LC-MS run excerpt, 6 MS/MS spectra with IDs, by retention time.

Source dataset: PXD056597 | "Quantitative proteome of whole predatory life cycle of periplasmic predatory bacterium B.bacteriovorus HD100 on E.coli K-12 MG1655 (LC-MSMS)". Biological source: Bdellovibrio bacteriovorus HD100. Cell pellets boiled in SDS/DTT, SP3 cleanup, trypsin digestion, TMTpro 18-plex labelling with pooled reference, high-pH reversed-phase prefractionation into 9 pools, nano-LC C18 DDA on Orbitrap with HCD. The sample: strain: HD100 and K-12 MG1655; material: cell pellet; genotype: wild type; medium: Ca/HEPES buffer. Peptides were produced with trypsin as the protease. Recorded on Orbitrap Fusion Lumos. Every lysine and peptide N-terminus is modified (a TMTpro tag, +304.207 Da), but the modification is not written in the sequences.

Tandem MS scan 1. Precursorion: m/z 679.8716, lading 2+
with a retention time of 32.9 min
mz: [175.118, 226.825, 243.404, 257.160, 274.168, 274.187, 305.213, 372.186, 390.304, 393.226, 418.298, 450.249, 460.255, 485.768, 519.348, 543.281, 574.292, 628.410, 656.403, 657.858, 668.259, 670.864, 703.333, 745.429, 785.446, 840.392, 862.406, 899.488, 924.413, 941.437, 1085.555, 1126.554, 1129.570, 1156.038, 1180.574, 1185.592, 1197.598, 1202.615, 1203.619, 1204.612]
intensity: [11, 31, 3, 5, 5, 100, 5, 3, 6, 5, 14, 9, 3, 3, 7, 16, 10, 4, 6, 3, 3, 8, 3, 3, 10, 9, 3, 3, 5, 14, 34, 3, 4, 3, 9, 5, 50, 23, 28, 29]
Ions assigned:
y2: 274.187
b7: 1085.555
b7(2+): 543.281
y8: 941.437
b1: 418.298
y1: 175.118
b4: 785.446
y5: 574.292
y7: 840.392
b5(2+): 450.249
prec-H2O(2+): 670.864
b2: 519.348
a1: 390.304
b3: 656.403
y8-NH3: 924.413
y2-NH3: 257.160
tag ion: 305.213
b4(2+): 393.226
a3: 628.410
y6: 703.333
y3-NH3: 372.186
y4: 460.255
b5: 899.488
b6(2+): 485.768
Rank 1: LTHENADVR
Estimated confidence: secure
Error: +0.9 ppm
Bonds covered: 8 of 8
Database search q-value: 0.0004

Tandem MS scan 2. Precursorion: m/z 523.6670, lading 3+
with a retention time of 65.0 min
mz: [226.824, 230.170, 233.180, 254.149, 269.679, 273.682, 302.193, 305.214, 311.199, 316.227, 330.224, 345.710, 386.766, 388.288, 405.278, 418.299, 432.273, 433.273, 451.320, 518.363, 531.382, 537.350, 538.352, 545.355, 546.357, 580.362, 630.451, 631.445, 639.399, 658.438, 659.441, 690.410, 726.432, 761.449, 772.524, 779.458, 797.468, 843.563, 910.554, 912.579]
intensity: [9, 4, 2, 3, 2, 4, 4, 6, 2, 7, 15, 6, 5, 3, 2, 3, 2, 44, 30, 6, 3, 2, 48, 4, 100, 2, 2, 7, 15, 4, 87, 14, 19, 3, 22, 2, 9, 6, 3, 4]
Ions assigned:
b2: 546.357
b3: 659.441
y2: 538.352
b1: 433.273
y1: 451.320
b4: 772.524
y4: 726.432
y3: 639.399
y5: 797.468
a3: 631.445
a2: 518.363
b5: 843.563
tag ion: 305.214
b6-H2O: 912.579
y6: 910.554
a1: 405.278
y5-H2O: 779.458
y2(2+): 269.679
y3-H2O(2+): 311.199
Rank 1: QLILASTSK
Estimated confidence: secure
Error: -0.2 ppm
Bonds covered: 8 of 8
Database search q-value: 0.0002

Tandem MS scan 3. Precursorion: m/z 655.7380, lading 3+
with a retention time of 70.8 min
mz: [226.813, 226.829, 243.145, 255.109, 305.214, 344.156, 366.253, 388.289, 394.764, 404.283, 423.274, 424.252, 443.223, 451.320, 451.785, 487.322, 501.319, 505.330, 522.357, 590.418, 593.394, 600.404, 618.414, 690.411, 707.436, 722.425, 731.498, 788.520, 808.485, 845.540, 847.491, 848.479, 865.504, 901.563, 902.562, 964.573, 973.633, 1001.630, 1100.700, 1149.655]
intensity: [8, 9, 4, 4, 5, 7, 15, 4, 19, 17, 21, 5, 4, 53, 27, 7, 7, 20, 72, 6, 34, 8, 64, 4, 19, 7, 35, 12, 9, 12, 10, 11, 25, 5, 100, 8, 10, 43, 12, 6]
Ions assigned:
b7: 902.562
y2: 522.357
b3: 618.414
y1: 451.320
b8: 1001.630
b4: 731.498
y3: 593.394
y6: 865.504
b2: 505.330
y4: 707.436
b1: 404.283
b5: 788.520
b9: 1100.700
b6: 845.540
y6-NH3: 848.479
a8: 973.633
y6-H2O: 847.491
y5: 808.485
b3-H2O: 600.404
y7: 964.573
int GTNA: 344.156
y13-NH3(2+): 722.425
b2-H2O: 487.322
a3: 590.418
tag ion: 305.214
y6-H2O(2+): 424.252
y4-NH3: 690.411
Rank 1: VTIIGGGVVGTNAAK
Estimated confidence: secure
Error: +0.3 ppm
Bonds covered: 14 of 14
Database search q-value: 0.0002

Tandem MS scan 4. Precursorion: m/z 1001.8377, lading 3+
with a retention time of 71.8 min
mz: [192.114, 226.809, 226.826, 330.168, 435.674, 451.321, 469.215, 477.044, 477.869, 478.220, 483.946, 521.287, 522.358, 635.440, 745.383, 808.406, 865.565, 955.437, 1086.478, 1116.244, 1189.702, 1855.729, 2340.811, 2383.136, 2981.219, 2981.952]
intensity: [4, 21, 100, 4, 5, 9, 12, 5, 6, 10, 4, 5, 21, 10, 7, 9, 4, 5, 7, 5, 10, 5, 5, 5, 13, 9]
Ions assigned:
y2: 522.358
y3: 635.440
y8: 1189.702
y1: 451.321
b5: 808.406
b7: 1086.478
b2: 521.287
b6: 955.437
int VET: 330.168
Rank 1: TDGTEM[+15.9949]MLENPSGMPVETQIAK
Estimated confidence: probable
Error: +0.6 ppm
Bonds covered: 8 of 21
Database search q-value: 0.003

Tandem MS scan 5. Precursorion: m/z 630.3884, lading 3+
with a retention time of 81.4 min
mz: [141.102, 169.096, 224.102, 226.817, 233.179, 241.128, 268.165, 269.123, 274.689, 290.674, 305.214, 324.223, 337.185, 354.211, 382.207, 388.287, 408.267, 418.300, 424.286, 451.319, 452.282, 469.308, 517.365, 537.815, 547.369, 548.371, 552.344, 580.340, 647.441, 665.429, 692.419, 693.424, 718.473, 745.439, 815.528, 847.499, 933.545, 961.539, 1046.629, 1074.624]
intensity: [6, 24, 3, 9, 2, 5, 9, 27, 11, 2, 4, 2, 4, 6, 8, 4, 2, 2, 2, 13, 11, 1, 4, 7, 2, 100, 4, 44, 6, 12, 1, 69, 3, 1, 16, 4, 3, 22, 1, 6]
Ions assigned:
y2: 548.371
b3: 693.424
b2: 580.340
int PGN: 269.123
int PA: 169.096
b6: 961.539
y5: 815.528
y1: 451.319
a3: 665.429
y2(2+): 274.689
b1: 452.282
int IPG: 268.165
int IPGN: 382.207
y3: 647.441
int PA-CO: 141.102
b7: 1074.624
tag ion: 305.214
b5: 847.499
a2: 552.344
a6: 933.545
y4: 718.473
a1: 424.286
y3(2+): 324.223
y5(2+): 408.267
a7: 1046.629
Rank 1: FQIPGNIPAVPK
Estimated confidence: secure
Error: +0.1 ppm
Bonds covered: 10 of 11
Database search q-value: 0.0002

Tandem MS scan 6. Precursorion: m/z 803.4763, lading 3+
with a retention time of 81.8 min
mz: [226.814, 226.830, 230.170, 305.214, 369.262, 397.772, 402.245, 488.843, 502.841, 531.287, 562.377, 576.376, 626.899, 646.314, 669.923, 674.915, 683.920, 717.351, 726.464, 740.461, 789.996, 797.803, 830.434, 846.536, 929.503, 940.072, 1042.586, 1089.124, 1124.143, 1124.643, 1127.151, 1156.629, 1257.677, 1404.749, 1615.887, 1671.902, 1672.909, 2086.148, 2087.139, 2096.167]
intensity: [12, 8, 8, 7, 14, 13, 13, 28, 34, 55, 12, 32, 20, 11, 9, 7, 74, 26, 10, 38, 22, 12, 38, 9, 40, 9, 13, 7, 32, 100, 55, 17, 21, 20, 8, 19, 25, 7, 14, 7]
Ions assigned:
b7(2+): 683.920
y4: 531.287
y8: 929.503
b8(2+): 740.461
y7: 830.434
b4(2+): 502.841
b5(2+): 576.376
y6: 717.351
y15 13C: 1672.909
b9(2+): 789.996
y11: 1257.677
y12: 1404.749
b6(2+): 626.899
y15: 1671.902
y10: 1156.629
b1(2+): 369.262
b2(2+): 397.772
y9: 1042.586
y3: 402.245
prec-NH3(3+): 797.803
y5: 646.314
b10(2+): 846.536
tag ion: 305.214
b7-H2O(2+): 674.915
Rank 1: KGPIFTNIVLADEINR
Estimated confidence: secure
Error: -0.6 ppm
Bonds covered: 12 of 15
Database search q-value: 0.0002